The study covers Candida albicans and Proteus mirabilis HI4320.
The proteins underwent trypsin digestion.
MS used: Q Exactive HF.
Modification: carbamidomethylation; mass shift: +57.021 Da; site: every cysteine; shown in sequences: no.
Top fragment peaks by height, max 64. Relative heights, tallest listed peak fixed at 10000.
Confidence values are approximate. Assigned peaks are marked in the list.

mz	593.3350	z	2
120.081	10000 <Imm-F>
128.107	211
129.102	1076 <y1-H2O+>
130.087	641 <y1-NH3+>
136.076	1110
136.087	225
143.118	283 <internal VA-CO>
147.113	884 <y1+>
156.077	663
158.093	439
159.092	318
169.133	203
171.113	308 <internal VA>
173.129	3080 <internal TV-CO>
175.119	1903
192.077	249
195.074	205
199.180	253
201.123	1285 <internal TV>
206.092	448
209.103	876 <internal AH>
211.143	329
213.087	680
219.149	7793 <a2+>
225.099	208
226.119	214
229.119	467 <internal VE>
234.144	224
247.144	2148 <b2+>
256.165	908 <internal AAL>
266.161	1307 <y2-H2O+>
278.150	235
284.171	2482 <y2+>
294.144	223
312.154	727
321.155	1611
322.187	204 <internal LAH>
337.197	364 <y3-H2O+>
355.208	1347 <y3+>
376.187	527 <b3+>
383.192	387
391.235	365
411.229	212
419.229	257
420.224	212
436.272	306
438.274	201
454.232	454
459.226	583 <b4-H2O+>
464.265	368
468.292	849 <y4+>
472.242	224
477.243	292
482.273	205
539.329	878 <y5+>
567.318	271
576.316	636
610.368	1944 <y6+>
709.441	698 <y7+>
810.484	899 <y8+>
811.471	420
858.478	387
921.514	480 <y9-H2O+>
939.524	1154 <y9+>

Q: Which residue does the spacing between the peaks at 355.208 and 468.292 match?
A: A gap of 113.084 fits leucine or isoleucine (L/I), residue mass 113.084.

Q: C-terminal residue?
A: That is lysine (K).

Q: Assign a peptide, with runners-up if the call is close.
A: FVETVAALAHK (confidence 0.99)

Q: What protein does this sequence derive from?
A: Cytosine deaminase (codA, B4EX92, Proteus mirabilis), residues 225 to 235.

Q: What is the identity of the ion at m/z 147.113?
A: The peak at m/z 147.113 is assigned to y1+, which represents the last residue (K), charge 1+.